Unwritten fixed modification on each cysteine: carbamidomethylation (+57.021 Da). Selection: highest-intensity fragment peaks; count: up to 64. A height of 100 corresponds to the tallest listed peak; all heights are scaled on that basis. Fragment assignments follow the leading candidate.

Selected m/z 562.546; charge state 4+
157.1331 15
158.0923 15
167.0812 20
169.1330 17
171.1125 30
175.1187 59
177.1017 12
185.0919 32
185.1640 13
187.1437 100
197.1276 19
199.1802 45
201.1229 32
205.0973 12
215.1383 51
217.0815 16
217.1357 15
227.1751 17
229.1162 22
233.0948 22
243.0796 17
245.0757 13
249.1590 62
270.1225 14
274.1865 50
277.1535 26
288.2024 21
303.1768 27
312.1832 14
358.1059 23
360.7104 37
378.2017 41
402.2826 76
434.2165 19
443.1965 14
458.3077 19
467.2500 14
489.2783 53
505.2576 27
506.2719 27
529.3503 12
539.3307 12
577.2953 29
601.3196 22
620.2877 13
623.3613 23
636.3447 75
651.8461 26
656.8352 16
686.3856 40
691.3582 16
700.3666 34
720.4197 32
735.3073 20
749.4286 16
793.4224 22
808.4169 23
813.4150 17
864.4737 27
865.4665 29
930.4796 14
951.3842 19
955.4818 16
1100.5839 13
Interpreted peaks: {"187.14": "a2", "402.28": "y3", "215.14": "b2", "378.20": "b3", "700.37": "y12²⁺", "651.85": "y11²⁺", "601.32": "y10²⁺", "793.42": "y6", "197.13": "b2-H2O", "691.36": "y12-H2O²⁺", "467.25": "y12³⁺", "930.48": "y7", "1100.58": "y9"}
Peptide call: TLYILDEPTTGLHFEDVRK, very strong
Bonds covered: 9 of 18 | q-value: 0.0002 | Protein: UvrABC system protein A (uvrA, Q5LRB1) | Position in protein: 875-893 | Protein's organism: Ruegeria pomeroyi
Looks chimeric with: LIAMGFVSEDDAMGAR, 3+, precursor 561.60. Ions: y1 175.12, b2 227.18, y3 303.18, y4 434.22, y5 505.26, y7 735.31, y9 951.38

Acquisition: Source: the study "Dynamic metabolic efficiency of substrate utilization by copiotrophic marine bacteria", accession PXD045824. The study's record names Alteromonas macleodii and Ruegeria pomeroyi DSS-3. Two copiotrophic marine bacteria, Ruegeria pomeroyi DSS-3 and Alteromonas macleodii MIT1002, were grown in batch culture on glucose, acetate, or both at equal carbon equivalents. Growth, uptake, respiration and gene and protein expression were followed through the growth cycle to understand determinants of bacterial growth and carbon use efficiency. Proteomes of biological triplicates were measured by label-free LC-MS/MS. Recorded for this sample: strain: DSS-3; material: cells; medium: acetate. Proteins were proteolysed with trypsin. Tandem mass spectra were obtained on Orbitrap Fusion.